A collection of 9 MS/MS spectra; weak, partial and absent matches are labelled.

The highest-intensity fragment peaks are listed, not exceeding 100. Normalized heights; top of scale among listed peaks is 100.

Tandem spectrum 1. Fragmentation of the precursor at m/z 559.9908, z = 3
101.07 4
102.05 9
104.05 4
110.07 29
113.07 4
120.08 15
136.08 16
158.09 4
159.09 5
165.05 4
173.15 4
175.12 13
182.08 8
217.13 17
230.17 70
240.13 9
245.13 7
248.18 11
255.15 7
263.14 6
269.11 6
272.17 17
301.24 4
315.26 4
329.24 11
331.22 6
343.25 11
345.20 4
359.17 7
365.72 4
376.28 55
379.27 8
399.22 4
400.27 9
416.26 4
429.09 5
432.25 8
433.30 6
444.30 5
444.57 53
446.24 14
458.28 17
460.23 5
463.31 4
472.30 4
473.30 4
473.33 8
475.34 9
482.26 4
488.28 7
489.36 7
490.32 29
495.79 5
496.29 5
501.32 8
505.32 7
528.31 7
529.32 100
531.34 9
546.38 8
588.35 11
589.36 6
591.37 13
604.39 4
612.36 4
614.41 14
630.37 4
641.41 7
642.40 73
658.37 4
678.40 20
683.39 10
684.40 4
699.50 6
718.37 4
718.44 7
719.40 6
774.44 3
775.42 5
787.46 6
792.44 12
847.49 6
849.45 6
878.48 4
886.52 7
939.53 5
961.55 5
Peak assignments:
b_3: 529.32
b_4: 642.40
tag ion: 230.17
y_1: 376.28
y_2: 490.32
y_4: 678.40
imm. F: 120.08
a_4: 614.41
y_3: 591.37
y_5: 792.44
b_1: 329.24
b_2: 400.27
imm. E: 102.05
a_3: 501.32
b_6: 886.52
internal PFN: 359.17
a_1: 301.24
y_2-NH3: 473.30
Match: [+229.1629]-VAEIPFNSTNK[+229.1629]
Probability correct: 0.99
Modified residues: a TMT 6/10/11-plex tag on the N-terminus and a TMT 6/10/11-plex tag on K11; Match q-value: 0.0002; Neutral mass: 1676.951 Da

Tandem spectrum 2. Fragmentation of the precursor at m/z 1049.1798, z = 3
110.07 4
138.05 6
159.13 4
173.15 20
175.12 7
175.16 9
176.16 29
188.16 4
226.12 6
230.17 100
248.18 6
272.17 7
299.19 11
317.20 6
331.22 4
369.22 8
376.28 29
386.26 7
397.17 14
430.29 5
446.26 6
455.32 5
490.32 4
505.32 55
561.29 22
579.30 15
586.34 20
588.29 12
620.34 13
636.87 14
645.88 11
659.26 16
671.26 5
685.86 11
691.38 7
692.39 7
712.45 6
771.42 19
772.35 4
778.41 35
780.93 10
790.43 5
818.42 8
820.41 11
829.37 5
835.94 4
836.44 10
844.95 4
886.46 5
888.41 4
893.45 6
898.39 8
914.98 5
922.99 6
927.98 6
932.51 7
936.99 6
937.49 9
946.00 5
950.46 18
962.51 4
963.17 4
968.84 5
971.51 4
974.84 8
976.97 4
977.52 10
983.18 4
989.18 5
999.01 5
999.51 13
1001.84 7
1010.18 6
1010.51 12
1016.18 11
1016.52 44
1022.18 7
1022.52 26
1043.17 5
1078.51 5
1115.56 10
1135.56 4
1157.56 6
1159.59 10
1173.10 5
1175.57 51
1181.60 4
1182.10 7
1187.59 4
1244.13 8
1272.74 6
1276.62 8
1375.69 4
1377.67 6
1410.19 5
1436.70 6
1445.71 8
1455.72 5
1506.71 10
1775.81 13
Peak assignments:
tag ion: 230.17
y_2: 505.32
y_9: 1175.57
p-H3PO4³⁺: 1016.52
y_5: 778.41
y_1: 376.28
b_3-H3PO4: 561.29
b_11-H3PO4²⁺: 771.42
y_7: 950.46
b_3: 659.26
b_8-H3PO4²⁺: 636.87
b_1: 397.17
y_15: 1775.81
y_3: 620.34
y_9²⁺: 588.29
b_11²⁺: 820.41
b_8²⁺: 685.86
y_12: 1506.71
y_17²⁺: 1115.56
b_14-H3PO4²⁺ 13C: 937.49
b_6-H3PO4: 818.42
y_20²⁺: 1244.13
b_6-H2O: 898.39
y_10: 1276.62
y_4: 691.38
y_11: 1377.67
b_8-H3PO4: 1272.74
internal PQ: 226.12
b_2-H3PO4: 446.26
y_6: 893.45
y_9-H2O: 1157.56
b_14-H3PO4²⁺: 936.99
b_13-H3PO4²⁺: 886.46
b_5: 829.37
internal PK[+229.1629]: 455.32
p-H2O³⁺: 1043.17
y_8: 1078.51
b_4: 772.35
y_19²⁺: 1187.59
b_14-H2O²⁺: 976.97
b_12-H3PO4²⁺: 835.94
y_15²⁺: 888.41
Match: [+229.1629]-S[+79.9663]FDLGSPK[+229.1629]PGDETTPQGDSADEK[+229.1629]
Probability correct: 0.99
Modified residues: a TMT 6/10/11-plex tag on the N-terminus, phosphorylation on S1, a TMT 6/10/11-plex tag on K8 and a TMT 6/10/11-plex tag on K23; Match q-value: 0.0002; Source protein: Kalirin (Kalrn, P97924); Neutral mass: 3144.518 Da

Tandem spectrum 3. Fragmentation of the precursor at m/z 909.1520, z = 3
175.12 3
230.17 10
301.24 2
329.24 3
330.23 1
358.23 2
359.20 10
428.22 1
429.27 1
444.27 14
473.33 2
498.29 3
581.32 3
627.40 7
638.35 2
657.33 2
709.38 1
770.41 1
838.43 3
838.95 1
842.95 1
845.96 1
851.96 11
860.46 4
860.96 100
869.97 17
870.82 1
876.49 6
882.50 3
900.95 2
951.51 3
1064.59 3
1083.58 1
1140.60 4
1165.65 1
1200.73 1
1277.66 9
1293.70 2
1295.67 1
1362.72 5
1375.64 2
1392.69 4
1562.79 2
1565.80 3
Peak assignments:
tag ion: 230.17
y_4: 627.40
p-H3PO4³⁺: 876.49
b_3-H3PO4: 498.29
y_2: 473.33
b_1: 358.23
y_7: 1200.73
b_2: 429.27
a_1: 330.23
Match: [+229.1629]-QAS[+79.9663]GPSSAGATTTVSEK[+229.1629]PGPK[+229.1629]
Probability correct: 0.45
Alternative assignments: [+229.1629]-QASGPSS[+79.9663]AGATTTVSEK[+229.1629]PGPK[+229.1629] (0.15); [+229.1629]-QASGPS[+79.9663]SAGATTTVSEK[+229.1629]PGPK[+229.1629] (0.10); [+229.1629]-QASGPSSAGATT[+79.9663]TVSEK[+229.1629]PGPK[+229.1629] (0.05)
The peaks do not settle the modification site.
Neutral mass: 2724.434 Da

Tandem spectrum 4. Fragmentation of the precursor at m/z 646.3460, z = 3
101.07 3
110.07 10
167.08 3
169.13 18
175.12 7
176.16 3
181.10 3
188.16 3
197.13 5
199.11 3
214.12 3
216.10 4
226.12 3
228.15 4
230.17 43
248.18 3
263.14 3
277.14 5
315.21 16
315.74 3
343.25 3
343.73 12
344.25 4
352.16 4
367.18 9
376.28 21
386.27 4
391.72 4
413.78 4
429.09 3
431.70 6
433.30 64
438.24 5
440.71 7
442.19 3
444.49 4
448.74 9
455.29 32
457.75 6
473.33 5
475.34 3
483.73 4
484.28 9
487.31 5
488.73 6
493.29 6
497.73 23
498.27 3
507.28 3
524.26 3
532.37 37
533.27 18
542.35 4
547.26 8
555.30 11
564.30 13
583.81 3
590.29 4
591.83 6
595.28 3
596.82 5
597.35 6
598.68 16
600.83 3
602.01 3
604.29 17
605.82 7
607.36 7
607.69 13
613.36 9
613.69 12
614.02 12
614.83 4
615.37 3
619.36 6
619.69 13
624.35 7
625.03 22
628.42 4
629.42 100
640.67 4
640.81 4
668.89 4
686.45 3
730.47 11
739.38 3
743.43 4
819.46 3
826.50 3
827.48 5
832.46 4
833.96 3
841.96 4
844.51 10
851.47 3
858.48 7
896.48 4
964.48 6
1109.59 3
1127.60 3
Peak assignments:
y_4: 629.42
y_2: 433.30
tag ion: 230.17
y_3: 532.37
b_2-H3PO4: 455.29
b_6²⁺: 497.73
y_1: 376.28
internal PV-CO: 169.13
b_8²⁺: 604.29
y_4²⁺: 315.21
p-H3PO4³⁺: 613.69
y_5: 730.47
b_8-H3PO4²⁺: 555.30
y_6: 844.51
b_4-H2O²⁺: 367.18
b_6-H3PO4²⁺: 448.74
b_7²⁺: 547.26
b_5²⁺: 440.71
b_9-H3PO4²⁺: 605.82
b_5-H2O²⁺: 431.70
b_6-H2O²⁺: 488.73
internal PV: 197.13
b_2²⁺: 277.14
y_6-NH3: 827.48
b_6-H3PO4: 896.48
b_2-H3PO4²⁺: 228.15
b_5-H3PO4²⁺: 391.72
internal NT: 216.10
b_1: 386.27
p-NH3³⁺: 640.67
internal PTEN: 442.19
y_6-H2O: 826.50
internal PT-H2O: 181.10
internal PT: 199.11
b_8-H3PO4: 1109.59
b_8-H2O²⁺: 595.28
b_7-H3PO4²⁺: 498.27
internal NV: 214.12
Match: [+229.1629]-RS[+79.9663]PTENVNTPVGK[+229.1629]
Probability correct: 0.99
Modified residues: a TMT 6/10/11-plex tag on the N-terminus, phosphorylation on S2 and a TMT 6/10/11-plex tag on K13; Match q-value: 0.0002; Source protein: MAP kinase-activating death domain protein (Madd, O08873); Neutral mass: 1936.016 Da

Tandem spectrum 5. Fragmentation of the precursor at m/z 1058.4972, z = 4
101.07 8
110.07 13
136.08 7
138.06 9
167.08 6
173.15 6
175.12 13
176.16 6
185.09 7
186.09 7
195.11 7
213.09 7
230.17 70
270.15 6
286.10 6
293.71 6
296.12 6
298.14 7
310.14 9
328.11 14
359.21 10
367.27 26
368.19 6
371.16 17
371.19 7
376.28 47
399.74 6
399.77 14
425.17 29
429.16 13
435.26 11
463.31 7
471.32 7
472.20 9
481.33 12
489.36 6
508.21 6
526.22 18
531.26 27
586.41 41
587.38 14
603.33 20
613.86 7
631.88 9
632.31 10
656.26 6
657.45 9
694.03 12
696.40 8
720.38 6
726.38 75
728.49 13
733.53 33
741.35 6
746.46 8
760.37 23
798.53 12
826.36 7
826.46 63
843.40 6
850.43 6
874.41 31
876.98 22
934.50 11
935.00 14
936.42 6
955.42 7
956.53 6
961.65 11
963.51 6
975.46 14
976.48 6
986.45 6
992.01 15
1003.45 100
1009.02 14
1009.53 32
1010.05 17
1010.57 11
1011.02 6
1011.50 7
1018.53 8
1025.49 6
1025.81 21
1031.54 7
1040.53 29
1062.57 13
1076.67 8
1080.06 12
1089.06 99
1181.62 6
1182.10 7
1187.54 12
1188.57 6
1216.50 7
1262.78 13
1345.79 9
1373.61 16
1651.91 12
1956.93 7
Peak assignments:
b_7: 1003.45
y_14²⁺: 1089.06
y_14³⁺: 726.38
tag ion: 230.17
y_9²⁺: 826.46
y_1: 376.28
y_2: 733.53
b_6: 874.41
internal PPDD: 425.17
y_13²⁺: 1040.53
b_3: 531.26
y_2²⁺: 367.27
b_5: 760.37
y_10²⁺: 876.98
internal PPDDT: 526.22
internal EPSG: 371.16
b_11: 1373.61
y_12²⁺: 992.01
a_7: 975.46
y_11²⁺ 13C: 935.00
internal PDD: 328.11
internal PDDT: 429.16
y_14-H2O²⁺: 1080.06
y_13³⁺: 694.03
b_9: 1187.54
y_4²⁺: 481.33
y_9: 1651.91
y_4: 961.65
y_11²⁺: 934.50
b_4: 632.31
b_1: 359.21
y_6²⁺: 631.88
internal PPD: 310.14
internal PSGET: 472.20
imm. Q: 101.07
y_5: 1076.67
y_7²⁺: 696.40
imm. Y: 136.08
y_13-H2O²⁺: 1031.54
internal GQ: 186.09
internal PS: 185.09
internal PD: 213.09
internal PP: 195.11
internal PS-H2O: 167.08
Match: [+229.1629]-EGDTQNEPSGETDS[+79.9663]LGQPPDDTPYEWDLDK[+229.1629]K[+229.1629]
Probability correct: 0.80
Alternative assignments: [+229.1629]-EGDTQNEPSGET[+79.9663]DSLGQPPDDTPYEWDLDK[+229.1629]K[+229.1629] (0.15)
The peaks do not settle the modification site.
Source protein: 17S U2 SnRNP complex component HTATSF1 (Htatsf1, A6KSQ2); Neutral mass: 4229.960 Da

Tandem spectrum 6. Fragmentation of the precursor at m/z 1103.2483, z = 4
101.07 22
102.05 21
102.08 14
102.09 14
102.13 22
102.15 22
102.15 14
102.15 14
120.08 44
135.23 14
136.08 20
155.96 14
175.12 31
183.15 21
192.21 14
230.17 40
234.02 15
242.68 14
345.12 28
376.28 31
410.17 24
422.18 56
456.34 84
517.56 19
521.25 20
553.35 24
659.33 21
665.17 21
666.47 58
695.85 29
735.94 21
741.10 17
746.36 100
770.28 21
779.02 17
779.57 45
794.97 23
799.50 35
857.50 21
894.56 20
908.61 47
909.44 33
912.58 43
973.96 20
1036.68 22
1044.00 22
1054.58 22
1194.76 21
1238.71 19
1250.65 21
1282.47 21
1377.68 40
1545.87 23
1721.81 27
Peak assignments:
y_6: 746.36
b_2: 456.34
b_4: 666.47
y_3: 422.18
b_6: 908.61
b_5: 779.57
imm. F: 120.08
tag ion: 230.17
y_7: 909.44
y_1: 175.12
internal PC[+57.0215]S: 345.12
internal FFD: 410.17
imm. Q: 101.07
b_7: 1036.68
imm. E: 102.05
y_4: 521.25
imm. Y: 136.08
Match: [+229.1629]-LIPLLEQS[+79.9663]ATEDDSEEEFFDAPC[+57.0215]SPLEEYPQVSC[+57.0215]R
Probability correct: 0.40
Alternative assignments: [+229.1629]-LIPLLEQSATEDDSEEEFFDAPC[+57.0215]S[+79.9663]PLEEYPQVSC[+57.0215]R (0.30); [+229.1629]-LIPLLEQSATEDDS[+79.9663]EEEFFDAPC[+57.0215]SPLEEYPQVSC[+57.0215]R (0.05)
The peaks do not settle the modification site.
Neutral mass: 4408.964 Da

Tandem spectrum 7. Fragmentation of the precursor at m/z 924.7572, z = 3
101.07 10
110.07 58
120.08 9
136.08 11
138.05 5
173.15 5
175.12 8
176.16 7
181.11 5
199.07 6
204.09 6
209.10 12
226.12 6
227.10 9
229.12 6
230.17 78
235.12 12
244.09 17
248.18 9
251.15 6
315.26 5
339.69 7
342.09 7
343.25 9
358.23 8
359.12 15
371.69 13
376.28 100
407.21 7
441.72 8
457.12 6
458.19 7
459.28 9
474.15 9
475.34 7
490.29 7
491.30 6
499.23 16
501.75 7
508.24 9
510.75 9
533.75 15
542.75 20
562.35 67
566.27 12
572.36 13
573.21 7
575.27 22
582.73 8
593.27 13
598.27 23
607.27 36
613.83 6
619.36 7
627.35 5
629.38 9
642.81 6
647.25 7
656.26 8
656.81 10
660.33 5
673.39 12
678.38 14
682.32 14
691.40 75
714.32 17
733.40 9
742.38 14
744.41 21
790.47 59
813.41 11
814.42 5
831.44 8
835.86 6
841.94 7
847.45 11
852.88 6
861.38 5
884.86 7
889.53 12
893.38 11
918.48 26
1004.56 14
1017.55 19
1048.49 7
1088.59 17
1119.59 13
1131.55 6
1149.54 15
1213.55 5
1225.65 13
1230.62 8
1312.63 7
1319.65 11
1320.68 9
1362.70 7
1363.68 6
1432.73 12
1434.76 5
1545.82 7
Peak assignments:
y_1: 376.28
tag ion: 230.17
y_3: 691.40
y_2: 562.35
y_4: 790.47
imm. H: 110.07
b_9-H3PO4²⁺: 607.27
b_8-H3PO4²⁺: 542.75
internal DQ: 244.09
b_11-H3PO4²⁺: 714.32
b_7-H3PO4²⁺: 499.23
internal DQD: 359.12
y_6: 1004.56
b_4-CH4SO: 678.38
b_4: 742.38
y_7: 1119.59
b_4²⁺: 371.69
y_3-H2O: 673.39
y_5: 889.53
b_14-H3PO4²⁺: 893.38
b_5: 813.41
imm. Q: 101.07
b_10-H3PO4²⁺: 656.81
internal DQDD: 474.15
b_1: 343.25
b_8-H2O²⁺: 582.73
b_9²⁺: 656.26
y_8-NH3: 1230.62
b_6-H3PO4²⁺: 441.72
b_5²⁺: 407.21
internal VDQD: 458.19
b_2: 490.29
b_9-H2O²⁺: 647.25
internal EV: 229.12
b_13-H3PO4²⁺: 835.86
b_3: 627.35
a_1: 315.26
Match: [+229.1629]-LM[+15.9949]HDAS[+79.9663]DSEVDQDDVVEWK[+229.1629]
Probability correct: 0.95
Modified residues: a TMT 6/10/11-plex tag on the N-terminus, oxidation on M2, phosphorylation on S6 and a TMT 6/10/11-plex tag on K19; Source protein: Activity-dependent neuroprotector homeobox protein (Adnp, Q9JKL8); Neutral mass: 2771.250 Da

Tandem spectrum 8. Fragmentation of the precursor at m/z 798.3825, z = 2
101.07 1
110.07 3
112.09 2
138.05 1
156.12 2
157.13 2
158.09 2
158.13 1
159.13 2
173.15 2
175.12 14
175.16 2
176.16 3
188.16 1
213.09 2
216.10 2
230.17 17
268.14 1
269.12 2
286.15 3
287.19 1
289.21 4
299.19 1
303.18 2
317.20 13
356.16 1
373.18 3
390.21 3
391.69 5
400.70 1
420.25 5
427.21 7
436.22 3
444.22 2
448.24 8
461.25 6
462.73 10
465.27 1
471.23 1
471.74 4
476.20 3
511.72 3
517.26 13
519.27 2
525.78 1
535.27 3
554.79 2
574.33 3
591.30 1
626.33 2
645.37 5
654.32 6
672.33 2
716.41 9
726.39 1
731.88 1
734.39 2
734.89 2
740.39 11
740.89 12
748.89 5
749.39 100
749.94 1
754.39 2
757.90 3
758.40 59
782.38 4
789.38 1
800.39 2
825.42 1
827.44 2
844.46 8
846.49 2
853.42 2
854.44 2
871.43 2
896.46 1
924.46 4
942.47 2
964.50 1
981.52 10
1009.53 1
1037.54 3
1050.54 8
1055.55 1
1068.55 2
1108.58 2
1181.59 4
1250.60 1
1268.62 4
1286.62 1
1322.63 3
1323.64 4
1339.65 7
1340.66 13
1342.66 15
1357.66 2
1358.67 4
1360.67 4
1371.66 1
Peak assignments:
p-H3PO4²⁺: 749.39
tag ion: 230.17
y_1: 175.12
b_3-H3PO4: 517.26
b_1: 317.20
b_7-H3PO4²⁺: 462.73
y_9: 981.52
y_7: 716.41
y_8: 844.46
y_10-H3PO4: 1050.54
b_2: 448.24
b_6-H3PO4²⁺: 427.21
b_4-H3PO4: 654.32
y_4: 461.25
a_2: 420.25
y_6: 645.37
b_5-H3PO4: 782.38
b_7-H3PO4: 924.46
y_11-H3PO4: 1181.59
a_1: 289.21
b_6²⁺: 476.20
b_7²⁺: 511.72
y_3: 390.21
imm. H: 110.07
y_5: 574.33
y_2-NH3: 286.15
y_3-NH3: 373.18
b_8-H3PO4: 1037.54
y_4-NH3: 444.22
y_2: 303.18
b_6-H3PO4: 853.42
b_8-H3PO4²⁺: 519.27
internal SQ: 216.10
imm. R-NH3: 112.09
y_8-NH3: 827.44
y_1-NH3: 158.09
b_9-H3PO4: 1108.58
b_9-H3PO4²⁺: 554.79
imm. Q: 101.07
y_10-H3PO4²⁺: 525.78
y_11-H3PO4²⁺: 591.30
y_9-NH3: 964.50
p-H2O²⁺: 789.38
Match: [+229.1629]-SMS[+79.9663]HQAAIASQR
Probability correct: 0.99
Modified residues: a TMT 6/10/11-plex tag on the N-terminus and phosphorylation on S3; Source protein: Similar to Vacuolar protein sorting 26 homolog (VPS26 protein homolog), isoform CRA_a (Vps26b, M0R4K2); Neutral mass: 1594.750 Da

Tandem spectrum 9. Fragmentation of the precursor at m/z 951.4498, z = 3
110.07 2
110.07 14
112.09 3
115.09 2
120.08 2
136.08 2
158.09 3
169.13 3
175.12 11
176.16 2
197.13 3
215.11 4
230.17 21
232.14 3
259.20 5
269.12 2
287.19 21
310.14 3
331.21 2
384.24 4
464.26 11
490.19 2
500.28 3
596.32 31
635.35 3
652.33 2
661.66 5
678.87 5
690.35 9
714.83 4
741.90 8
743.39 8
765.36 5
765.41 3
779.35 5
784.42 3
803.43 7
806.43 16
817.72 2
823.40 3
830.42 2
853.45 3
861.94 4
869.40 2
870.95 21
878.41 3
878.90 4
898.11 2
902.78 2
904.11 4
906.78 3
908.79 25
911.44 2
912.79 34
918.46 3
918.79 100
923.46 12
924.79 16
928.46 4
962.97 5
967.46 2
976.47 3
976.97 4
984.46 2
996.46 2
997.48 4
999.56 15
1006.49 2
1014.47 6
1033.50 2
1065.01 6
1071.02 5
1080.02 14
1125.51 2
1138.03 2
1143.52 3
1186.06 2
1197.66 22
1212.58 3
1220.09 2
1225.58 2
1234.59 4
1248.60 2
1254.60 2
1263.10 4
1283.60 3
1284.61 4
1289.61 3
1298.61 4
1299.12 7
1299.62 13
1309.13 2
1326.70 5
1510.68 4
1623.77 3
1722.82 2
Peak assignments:
p-H3PO4³⁺: 918.79
b_4: 596.32
y_13: 1197.66
tag ion: 230.17
b_1: 287.19
y_17²⁺: 870.95
y_16²⁺: 806.43
y_11: 999.56
y_21-H3PO4²⁺: 1080.02
y_1: 175.12
y_8: 690.35
y_15²⁺: 741.90
b_5: 743.39
y_9: 803.43
b_8-H3PO4: 1014.47
b_12-H3PO4²⁺: 779.35
y_14: 1326.70
y_19-H3PO4²⁺: 962.97
a_1: 259.20
b_2: 384.24
y_18²⁺: 928.46
y_24-H3PO4²⁺: 1234.59
y_2-NH3: 215.11
b_11-H3PO4²⁺: 714.83
b_16-H3PO4²⁺ 13C: 976.97
b_14-H3PO4²⁺ 13C: 878.90
y_17-H2O²⁺: 861.94
y_1-NH3: 158.09
b_9-H3PO4: 1143.52
y_2: 232.14
b_14-H3PO4²⁺: 878.41
internal PV-CO: 169.13
imm. R-NH3: 112.09
internal PPD: 310.14
internal PV: 197.13
y_11²⁺: 500.28
b_16-H3PO4²⁺: 976.47
b_22-H3PO4²⁺: 1212.58
y_23-H3PO4²⁺: 1186.06
imm. F: 120.08
y_20-H3PO4²⁺: 1006.49
b_6: 830.42
y_3: 331.21
Match: [+229.1629]-GPPDFSS[+79.9663]DEEREPTPVLGSGASVGR
Probability correct: 0.98
Modified residues: a TMT 6/10/11-plex tag on the N-terminus and phosphorylation on S7; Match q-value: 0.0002; Source protein: Lamina-associated polypeptide 2, isoform beta (Tmpo, Q62733); Neutral mass: 2851.328 Da

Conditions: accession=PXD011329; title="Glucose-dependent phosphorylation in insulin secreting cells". The sample was taken from Rattus norvegicus. Enzyme used for proteolysis: trypsin. MS/MS acquired on LTQ Orbitrap Elite.